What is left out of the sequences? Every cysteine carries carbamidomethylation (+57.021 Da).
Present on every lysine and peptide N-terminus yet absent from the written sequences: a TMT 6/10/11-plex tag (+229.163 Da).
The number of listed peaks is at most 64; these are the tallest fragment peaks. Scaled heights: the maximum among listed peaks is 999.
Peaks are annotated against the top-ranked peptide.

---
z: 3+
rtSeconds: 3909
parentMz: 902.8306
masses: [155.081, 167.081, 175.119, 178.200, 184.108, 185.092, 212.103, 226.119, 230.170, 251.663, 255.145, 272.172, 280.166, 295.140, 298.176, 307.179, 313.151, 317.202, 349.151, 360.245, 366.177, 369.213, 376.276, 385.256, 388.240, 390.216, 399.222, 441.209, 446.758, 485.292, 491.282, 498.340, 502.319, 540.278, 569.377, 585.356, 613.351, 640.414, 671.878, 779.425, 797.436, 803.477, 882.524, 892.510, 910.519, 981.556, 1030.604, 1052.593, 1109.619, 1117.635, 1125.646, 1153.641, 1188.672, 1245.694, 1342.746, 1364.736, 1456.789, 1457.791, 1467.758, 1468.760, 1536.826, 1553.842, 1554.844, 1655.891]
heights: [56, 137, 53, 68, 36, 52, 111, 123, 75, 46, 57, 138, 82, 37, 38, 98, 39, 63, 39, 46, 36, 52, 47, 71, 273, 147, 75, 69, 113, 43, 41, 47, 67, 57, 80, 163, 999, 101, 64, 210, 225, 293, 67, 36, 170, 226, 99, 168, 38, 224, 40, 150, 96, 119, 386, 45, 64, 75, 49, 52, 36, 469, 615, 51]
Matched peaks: 155.081 (int PG), 167.081 (int PS-H2O), 175.119 (y1), 184.108 (int PN-CO), 185.092 (int PS), 212.103 (int PN), 226.119 (int PQ), 230.170 (intact tag), 255.145 (y2-NH3), 272.172 (y2), 280.166 (int PSL-H2O), 295.140 (int QPS-H2O), 298.176 (int PSL), 313.151 (int QPS), 317.202 (b1), 360.245 (a2), 366.177 (int PNPG), 369.213 (int PSLA), 385.256 (y3), 388.240 (b2), 441.209 (int PGASQ), 485.292 (b3), 498.340 (y4), 540.278 (int PGASQV), 569.377 (y5), 585.356 (a4), 613.351 (b4), 640.414 (y6), 671.878 (y13²⁺), 779.425 (b6-H2O), 797.436 (b6), 803.477 (y7), 882.524 (a7), 892.510 (b7-H2O), 910.519 (b7), 981.556 (b8), 1030.604 (y9), 1052.593 (b9), 1117.635 (y10), 1125.646 (a10), 1153.641 (b10), 1188.672 (y11), 1245.694 (y12), 1342.746 (y13), 1364.736 (b12), 1456.789 (y14), 1457.791 (y14 iso1), 1536.826 (y15-NH3), 1553.842 (y15), 1554.844 (y15 iso1)
Matches:
1. SAPQPSLAATPNPGASQVYAALLPR (confidence 0.99)
Chemical formula: C118[13C]4H197N32[15N]O36 | Precursor error: -0.1 ppm | Share of listed intensity explained: 88% | Cleavages seen: 22 of 24 | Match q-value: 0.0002 | Source protein: Xylulose kinase (Xylb, Q3TNA1) | Protein positions: 510-534 | Protein's organism: Mus musculus

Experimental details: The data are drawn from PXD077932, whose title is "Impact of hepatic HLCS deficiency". Organism: Mus musculus. Proteins were proteolysed with trypsin. Tandem mass spectra were obtained on Orbitrap Fusion Lumos by means of HCD fragmentation.